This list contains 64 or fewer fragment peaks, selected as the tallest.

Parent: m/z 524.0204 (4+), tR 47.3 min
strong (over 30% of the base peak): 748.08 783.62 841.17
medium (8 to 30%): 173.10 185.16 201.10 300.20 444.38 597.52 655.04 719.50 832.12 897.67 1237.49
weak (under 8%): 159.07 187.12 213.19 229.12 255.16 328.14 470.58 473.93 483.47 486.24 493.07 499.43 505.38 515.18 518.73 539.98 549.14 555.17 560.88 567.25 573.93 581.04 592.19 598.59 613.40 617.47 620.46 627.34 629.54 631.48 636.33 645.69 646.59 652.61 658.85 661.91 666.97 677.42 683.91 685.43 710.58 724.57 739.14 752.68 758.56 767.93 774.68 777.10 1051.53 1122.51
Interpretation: SLVIDAGEDDLGRGNHPLSK (high)
Modified residues: none; Molecular formula: C88H145N27O32; Calculated monoisotopic mass: 2092.0549 Da; Precursor error: -1.1 ppm; Explained intensity: 67%; Bonds covered: 10 of 19; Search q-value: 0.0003; Protein's organism: Pogona vitticeps; Measured neutral mass: 2092.052 Da; Stretches of unproven order: S1-L2, L11-H16, P17-K20
Fragment assignments: y4 (444.38); y10^2+ (539.98); y11^2+ (597.52); y12^2+ (655.04); y13^2+ (719.50); y14^2+ (748.08); y15^2+ (783.62); y16^2+ (841.17); y17^2+ (897.67); b2 (201.10); b3 (300.20); y6-H2O (677.42); y16-H2O^2+ (832.12); a2 (173.10)

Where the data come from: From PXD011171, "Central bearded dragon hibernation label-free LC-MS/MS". Taxon: Pogona vitticeps. The proteins underwent trypsin digestion. Acquired on Orbitrap Fusion Lumos. Fragment m/z values are accurate only to about 0.5.